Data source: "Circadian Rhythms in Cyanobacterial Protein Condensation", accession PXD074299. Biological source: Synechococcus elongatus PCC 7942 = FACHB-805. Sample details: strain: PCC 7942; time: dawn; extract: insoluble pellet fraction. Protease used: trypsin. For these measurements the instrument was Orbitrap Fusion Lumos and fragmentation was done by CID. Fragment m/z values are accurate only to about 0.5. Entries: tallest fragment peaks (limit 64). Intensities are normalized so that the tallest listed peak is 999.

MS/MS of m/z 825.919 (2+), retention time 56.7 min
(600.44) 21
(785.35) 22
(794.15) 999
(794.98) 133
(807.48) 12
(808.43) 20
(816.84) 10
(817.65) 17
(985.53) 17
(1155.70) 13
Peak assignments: 600.44 = b3+, 985.53 = b6+, 1155.70 = b8+
Candidate: (tmt)-LQEQQEAVSSM(ox)R
Chance of being right: 0.90
Runners-up: none in contention
Calculated monoisotopic mass: 1649.8246 Da
Share of listed intensity explained: 4%
Bond coverage: 3 of 11
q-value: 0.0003
Taxon: Synechococcus elongatus